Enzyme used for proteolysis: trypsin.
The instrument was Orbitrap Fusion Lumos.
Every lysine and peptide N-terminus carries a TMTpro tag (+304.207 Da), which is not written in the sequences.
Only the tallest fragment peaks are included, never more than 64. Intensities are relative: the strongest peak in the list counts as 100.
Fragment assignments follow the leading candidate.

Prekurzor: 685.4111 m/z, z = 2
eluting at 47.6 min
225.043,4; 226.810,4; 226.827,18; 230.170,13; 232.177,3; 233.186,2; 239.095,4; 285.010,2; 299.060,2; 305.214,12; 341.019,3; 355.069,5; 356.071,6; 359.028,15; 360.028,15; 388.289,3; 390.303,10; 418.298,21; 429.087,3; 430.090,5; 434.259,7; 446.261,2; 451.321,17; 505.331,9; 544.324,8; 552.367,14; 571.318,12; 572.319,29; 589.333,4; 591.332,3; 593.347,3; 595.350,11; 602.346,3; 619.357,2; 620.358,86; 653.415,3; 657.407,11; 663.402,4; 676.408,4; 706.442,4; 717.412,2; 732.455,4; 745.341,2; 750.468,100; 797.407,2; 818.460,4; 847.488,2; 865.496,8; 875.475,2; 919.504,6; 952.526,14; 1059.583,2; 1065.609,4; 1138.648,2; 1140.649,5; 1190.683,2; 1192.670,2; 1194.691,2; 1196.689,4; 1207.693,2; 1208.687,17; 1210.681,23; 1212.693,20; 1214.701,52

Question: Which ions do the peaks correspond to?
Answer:
y1	451.321
y2	552.367
y3	653.415
y4	750.468
y5	865.496
y6	952.526
b1	418.298
b2	505.331
b3	620.358
b4	717.412
b5	818.460
b6	919.504
y4-H2O	732.455
y5-H2O	847.488
b3-H2O	602.346
a1	390.303
prec-H2O++	676.408
intact tag	305.214

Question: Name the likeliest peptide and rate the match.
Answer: LSDPTTK
Estimated confidence: near certain, 99%

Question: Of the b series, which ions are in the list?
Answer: b1, b2, b3, b4, b5 and b6.

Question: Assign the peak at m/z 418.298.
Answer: Identity of m/z 418.298: b1 - the first residue (L), charge 1+.

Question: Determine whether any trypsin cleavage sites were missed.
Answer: No missed sites.